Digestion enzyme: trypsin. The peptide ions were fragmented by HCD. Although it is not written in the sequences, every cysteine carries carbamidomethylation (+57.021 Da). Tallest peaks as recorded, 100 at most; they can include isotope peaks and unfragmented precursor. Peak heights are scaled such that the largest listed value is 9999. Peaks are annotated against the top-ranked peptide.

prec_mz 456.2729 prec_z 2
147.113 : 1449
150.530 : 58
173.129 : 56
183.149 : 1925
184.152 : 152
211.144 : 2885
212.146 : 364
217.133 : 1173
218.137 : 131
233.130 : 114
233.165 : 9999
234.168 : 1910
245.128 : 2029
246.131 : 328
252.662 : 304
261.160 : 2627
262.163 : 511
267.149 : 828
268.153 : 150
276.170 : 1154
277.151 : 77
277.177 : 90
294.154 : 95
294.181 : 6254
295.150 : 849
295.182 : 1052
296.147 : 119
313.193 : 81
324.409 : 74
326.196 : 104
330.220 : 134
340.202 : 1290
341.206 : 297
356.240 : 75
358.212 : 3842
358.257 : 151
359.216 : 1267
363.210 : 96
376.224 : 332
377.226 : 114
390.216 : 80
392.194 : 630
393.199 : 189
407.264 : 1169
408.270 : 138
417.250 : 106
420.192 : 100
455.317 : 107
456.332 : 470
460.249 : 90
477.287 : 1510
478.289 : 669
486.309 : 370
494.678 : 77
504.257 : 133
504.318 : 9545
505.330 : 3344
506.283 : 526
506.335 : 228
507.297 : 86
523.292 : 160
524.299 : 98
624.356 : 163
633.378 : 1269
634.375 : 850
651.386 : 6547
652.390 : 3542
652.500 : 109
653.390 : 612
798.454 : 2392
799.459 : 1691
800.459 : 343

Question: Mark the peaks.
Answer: 147.11 (y1), 294.18 (y2), 407.26 (y3), 504.32 (y4), 252.66 (y4++), 651.39 (y5), 326.20 (y5++), 798.45 (y6), 261.16 (b2), 276.17 (y2-H2O), 486.31 (y4-H2O), 390.22 (b3-H2O), 233.17 (a2), 183.15 (int(PL-CO)), 211.14 (int(PL)), 217.13 (int(FP-CO)), 245.13 (int(FP)), 358.21 (int(FPL)), 392.19 (int(FFP)), 184.15 (int(PL-CO) isotope), 212.15 (int(PL) isotope), 218.14 (int(FP-CO) isotope), 234.17 (a2 isotope), 246.13 (int(FP) isotope), 262.16 (b2 isotope), 295.18 (y2 isotope), 359.22 (int(FPL) isotope), 393.20 (int(FFP) isotope), 408.27 (y3 isotope), 652.39 (y5 isotope), 653.39 (y5 2nd isotope), 799.46 (y6 isotope), 800.46 (y6 2nd isotope)

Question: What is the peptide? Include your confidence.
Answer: LFFPLFK
How sure: 0.99

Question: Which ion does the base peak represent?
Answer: The annotation at m/z 233.165 is a2, which stands for the first 2 residues (LF), charge 1+, minus CO.